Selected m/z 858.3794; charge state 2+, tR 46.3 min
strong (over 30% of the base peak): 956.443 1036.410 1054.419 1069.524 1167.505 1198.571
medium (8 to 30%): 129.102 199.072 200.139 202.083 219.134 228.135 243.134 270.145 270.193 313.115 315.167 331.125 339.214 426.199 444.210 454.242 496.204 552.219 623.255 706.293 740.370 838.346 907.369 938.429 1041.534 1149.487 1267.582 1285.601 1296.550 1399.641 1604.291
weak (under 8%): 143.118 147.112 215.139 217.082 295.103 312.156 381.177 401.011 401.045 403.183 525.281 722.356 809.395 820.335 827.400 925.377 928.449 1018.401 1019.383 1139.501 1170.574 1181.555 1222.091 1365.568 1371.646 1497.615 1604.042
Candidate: RIS[Phospho]DATNSEIESNLS
Confidence in the match: confident
Modified residues: phosphorylation on S3
Molecular formula: C65H111N20O32P
Theoretical neutral mass: 1714.7411 Da
Error: +1.8 ppm
Share of listed intensity explained: 81%
Organism: Schistosoma mansoni
Stretches of unproven order: R1-I2, S3-D4, T6-N7, S12-N13, L14-S15
Annotation: 199.07 [SE-H2O internal]; 200.14 [NL-CO internal]; 202.08 [NS internal]; 215.14 [EI-CO internal]; 217.08 [SE internal]; 219.13 [y2]; 228.14 [NL internal]; 243.13 [EI internal]; 270.19 [b2]; 313.12 [NSE-H2O internal]; 315.17 [y3-H2O]; 331.13 [NSE internal]; 339.21 [b3-H3PO4]; 403.18 [y4-NH3]; 444.21 [NSEI internal]; 454.24 [b4-H3PO4]; 525.28 [b5-H3PO4]; 552.22 [b4]; 623.26 [b5]; 706.29 [b6-H2O]; 740.37 [b7-H3PO4]; 809.40 [p-H3PO4^2]; 820.34 [b7-H2O]; 827.40 [b8-H3PO4]; 838.35 [b7]; 907.37 [b8-H2O]; 925.38 [b8]; 956.44 [b9-H3PO4]; 1036.41 [b9-H2O]; 1054.42 [b9]; 1069.52 [b10-H3PO4]; 1149.49 [b10-H2O]; 1167.51 [b10]; 1198.57 [b11-H3PO4]; 1285.60 [b12-H3PO4]; 1296.55 [b11]; 1365.57 [b12-H2O]; 1399.64 [b13-H3PO4]; 1497.62 [b13]

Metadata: In terms of species, the sample is from Schistosoma mansoni. Conditions of this sample: material: esophageal fragment; time: adult, 45 days after mouse infection. Digested with trypsin.